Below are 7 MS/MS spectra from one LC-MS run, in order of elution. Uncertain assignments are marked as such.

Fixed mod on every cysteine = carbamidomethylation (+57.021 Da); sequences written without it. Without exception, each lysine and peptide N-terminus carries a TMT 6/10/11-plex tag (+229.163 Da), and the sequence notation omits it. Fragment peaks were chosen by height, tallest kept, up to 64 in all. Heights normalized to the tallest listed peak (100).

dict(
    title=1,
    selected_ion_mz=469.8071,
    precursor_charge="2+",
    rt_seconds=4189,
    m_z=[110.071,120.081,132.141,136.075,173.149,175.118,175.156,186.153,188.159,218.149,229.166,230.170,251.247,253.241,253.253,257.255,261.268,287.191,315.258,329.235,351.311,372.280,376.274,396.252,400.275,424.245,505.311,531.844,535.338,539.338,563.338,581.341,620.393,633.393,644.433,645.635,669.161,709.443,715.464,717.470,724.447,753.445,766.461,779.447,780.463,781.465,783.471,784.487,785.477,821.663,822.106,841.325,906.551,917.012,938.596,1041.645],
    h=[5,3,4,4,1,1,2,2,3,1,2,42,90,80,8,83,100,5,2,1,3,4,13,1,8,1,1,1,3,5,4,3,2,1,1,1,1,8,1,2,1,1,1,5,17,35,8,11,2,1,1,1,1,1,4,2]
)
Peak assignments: no assignments
Top candidate: no peptide assigned

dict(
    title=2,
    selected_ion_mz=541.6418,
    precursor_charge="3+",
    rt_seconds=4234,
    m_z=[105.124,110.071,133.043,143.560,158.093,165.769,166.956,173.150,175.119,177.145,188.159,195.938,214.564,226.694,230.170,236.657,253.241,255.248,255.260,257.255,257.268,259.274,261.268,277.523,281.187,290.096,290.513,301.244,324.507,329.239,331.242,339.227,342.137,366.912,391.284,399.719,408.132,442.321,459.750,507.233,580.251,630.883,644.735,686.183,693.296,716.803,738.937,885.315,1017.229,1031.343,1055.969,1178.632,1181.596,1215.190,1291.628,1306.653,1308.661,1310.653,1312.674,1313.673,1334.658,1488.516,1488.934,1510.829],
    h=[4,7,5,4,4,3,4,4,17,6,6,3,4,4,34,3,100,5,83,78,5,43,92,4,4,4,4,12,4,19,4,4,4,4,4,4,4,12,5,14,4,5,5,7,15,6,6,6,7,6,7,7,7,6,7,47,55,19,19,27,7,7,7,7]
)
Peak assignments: 230.170 cleaved tag, 329.239 b1, 175.119 y1, 693.296 y6, 507.233 y4, 301.244 a1, 442.321 b2, 1181.596 y8, 133.043 imm. C(cam), 158.093 y1-17
Top candidate: VLMKGEACTR [likely]

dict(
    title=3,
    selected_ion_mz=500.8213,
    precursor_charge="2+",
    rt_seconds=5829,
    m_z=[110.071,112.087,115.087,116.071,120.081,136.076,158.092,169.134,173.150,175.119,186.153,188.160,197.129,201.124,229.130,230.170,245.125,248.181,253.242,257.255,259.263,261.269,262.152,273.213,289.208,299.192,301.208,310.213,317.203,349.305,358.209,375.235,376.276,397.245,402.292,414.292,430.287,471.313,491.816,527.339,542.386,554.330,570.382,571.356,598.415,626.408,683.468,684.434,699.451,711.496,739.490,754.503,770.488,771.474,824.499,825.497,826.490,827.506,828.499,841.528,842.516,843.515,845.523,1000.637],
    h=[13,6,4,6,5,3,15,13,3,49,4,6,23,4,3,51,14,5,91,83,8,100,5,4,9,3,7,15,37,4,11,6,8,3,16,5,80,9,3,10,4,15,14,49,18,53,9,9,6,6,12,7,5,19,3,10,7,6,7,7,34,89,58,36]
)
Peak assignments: 430.287 b2, 626.408 b4, 230.170 cleaved tag, 571.356 y5, 175.119 y1, 317.203 b1, 1000.637 p, 598.415 a4, 402.292 a2, 158.092 y1-17, 310.213 int IPV, 554.330 y5-17, 245.125 y2-17, 739.490 b5, 358.209 y3-17, 527.339 b3, 289.208 a1, 711.496 a5, 375.235 y3, 112.087 imm. R-17, 262.152 y2, 397.245 int PVLS, 491.816 p-18^2
Top candidate: SIPVLSR [very likely]

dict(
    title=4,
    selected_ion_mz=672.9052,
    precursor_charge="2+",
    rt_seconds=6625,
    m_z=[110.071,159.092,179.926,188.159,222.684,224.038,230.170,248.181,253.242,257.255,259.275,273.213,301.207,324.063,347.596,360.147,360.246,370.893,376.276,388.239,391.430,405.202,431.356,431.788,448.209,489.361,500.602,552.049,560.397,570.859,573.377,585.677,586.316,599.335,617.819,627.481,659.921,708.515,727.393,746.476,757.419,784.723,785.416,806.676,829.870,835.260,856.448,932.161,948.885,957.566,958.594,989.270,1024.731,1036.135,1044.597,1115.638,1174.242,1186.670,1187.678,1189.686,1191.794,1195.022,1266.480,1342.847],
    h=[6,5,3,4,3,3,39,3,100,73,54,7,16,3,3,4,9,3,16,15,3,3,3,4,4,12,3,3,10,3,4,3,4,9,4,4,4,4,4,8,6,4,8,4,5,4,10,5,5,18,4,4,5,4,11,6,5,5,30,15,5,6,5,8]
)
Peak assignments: 230.170 cleaved tag, 957.566 y6, 376.276 y1, 301.207 b1, 388.239 b2, 489.361 y2, 1044.597 y7, 560.397 y3, 856.448 b6, 360.246 a2, 599.335 b4, 746.476 y4, 785.416 b5, 273.213 a1, 757.419 a5, 159.092 imm. W
Top candidate: ASPNWALK [very likely]

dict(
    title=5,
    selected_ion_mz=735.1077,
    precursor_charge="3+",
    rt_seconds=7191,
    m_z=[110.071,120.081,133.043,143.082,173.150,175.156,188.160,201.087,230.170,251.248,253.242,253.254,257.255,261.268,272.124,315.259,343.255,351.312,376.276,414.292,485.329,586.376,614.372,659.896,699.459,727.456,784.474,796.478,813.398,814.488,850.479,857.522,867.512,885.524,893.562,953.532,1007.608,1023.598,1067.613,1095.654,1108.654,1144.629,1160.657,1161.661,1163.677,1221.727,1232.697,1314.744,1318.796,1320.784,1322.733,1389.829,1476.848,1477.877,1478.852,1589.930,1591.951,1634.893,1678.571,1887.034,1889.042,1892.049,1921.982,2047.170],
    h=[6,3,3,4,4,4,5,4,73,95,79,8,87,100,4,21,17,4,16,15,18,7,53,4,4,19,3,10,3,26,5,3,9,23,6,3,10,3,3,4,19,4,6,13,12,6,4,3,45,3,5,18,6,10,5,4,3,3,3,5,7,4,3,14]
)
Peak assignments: no assignments
Top candidate: no reliable match

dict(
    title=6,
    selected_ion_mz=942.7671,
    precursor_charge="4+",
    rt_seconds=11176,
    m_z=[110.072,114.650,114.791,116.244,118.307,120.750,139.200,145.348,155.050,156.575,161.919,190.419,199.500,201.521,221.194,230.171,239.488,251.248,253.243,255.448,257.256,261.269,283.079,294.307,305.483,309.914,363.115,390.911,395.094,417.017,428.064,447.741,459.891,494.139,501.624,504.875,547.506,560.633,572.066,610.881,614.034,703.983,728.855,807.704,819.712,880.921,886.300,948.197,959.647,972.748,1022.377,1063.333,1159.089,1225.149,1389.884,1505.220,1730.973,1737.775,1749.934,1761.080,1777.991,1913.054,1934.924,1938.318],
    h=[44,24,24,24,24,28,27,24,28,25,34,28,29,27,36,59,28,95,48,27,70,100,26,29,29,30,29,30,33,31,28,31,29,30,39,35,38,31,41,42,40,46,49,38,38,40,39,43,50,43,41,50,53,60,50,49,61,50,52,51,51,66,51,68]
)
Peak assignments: no assignments
Top candidate: no reliable match

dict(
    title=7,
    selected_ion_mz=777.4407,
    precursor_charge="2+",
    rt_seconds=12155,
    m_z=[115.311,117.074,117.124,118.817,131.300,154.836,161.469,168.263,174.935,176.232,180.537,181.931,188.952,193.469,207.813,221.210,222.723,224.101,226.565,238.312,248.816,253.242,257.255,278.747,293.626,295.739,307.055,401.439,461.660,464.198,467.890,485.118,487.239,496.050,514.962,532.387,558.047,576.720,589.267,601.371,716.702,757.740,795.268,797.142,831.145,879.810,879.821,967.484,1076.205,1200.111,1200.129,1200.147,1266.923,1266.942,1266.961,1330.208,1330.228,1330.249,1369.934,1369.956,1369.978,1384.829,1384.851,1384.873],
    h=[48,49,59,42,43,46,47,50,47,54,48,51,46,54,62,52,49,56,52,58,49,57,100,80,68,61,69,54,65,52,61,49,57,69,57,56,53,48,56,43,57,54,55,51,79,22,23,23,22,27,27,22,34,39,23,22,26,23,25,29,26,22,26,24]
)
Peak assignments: no assignments
Top candidate: unidentified

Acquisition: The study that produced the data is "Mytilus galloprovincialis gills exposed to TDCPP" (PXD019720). The sample material stems from Mytilus galloprovincialis. For digestion, trypsin was used. The instrument used was LTQ Orbitrap Elite.